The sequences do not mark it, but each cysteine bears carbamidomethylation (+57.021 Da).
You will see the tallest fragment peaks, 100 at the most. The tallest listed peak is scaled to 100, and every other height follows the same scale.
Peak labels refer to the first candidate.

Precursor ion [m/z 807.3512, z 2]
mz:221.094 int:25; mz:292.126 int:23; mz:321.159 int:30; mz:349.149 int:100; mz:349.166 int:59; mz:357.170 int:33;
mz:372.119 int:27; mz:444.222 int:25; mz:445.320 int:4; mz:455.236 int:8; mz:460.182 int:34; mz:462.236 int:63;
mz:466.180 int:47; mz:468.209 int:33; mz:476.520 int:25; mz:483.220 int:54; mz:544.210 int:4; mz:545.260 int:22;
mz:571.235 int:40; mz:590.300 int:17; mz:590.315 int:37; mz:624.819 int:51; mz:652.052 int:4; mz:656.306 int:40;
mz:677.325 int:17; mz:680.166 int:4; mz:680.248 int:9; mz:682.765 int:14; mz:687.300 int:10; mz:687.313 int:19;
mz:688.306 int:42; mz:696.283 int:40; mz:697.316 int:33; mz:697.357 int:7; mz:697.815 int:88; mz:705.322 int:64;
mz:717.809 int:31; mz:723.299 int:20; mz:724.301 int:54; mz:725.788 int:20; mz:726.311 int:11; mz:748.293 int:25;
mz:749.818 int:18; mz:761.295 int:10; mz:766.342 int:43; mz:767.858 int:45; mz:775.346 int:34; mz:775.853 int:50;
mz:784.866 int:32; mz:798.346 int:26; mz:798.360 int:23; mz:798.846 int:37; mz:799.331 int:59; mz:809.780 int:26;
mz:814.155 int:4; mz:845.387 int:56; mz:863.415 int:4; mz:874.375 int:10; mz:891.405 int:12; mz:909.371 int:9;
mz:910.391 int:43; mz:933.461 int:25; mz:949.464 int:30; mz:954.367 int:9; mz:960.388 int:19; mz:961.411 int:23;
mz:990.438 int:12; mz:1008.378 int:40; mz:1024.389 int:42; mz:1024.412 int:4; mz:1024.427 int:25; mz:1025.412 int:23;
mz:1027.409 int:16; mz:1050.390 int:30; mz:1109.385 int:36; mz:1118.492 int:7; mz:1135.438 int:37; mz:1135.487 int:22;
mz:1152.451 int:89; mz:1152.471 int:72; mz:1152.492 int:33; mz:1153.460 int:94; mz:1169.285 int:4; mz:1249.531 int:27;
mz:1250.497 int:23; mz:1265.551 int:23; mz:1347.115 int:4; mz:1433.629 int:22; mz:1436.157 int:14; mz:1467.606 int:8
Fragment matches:
723.299 y6+
909.371 y7+
1024.412 y8+
1152.471 y9+
1265.551 y10+
697.316 y11++
221.094 b2+
349.149 b3+
462.236 b4+
590.300 b5+
705.322 b6+
891.405 b7+
1249.531 b10+
1467.606 b12+
545.260 y5-CH4SO+
845.387 y7-CH4SO+
1135.438 y9-NH3+
1433.629 y12-NH3+
444.222 b4-H2O+
687.313 b6-H2O+
688.306 b6-NH3+
874.375 b7-NH3+
321.159 a3+
863.415 a7+
798.346 prec-H2O++
798.846 prec-NH3++
Putative peptide: YGQLQDWNEDAM(ox)K (confidence 0.99)
Mods: oxidation on M12
Share of listed intensity explained: 30%
Bond coverage: 8 of 12
Measured neutral mass: 1612.688 Da
Order not fixed by the main ion series: Y1-G2, N8-D10, A11-M12

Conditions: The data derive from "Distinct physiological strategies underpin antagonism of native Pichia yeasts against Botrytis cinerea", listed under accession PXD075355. Organisms in this study: Pichia kudriavzevii and Pichia kluyveri. Sample conditions: material: cells from culture; treatment: mono-culture. For digestion, trypsin was used. Measured on timsTOF Pro.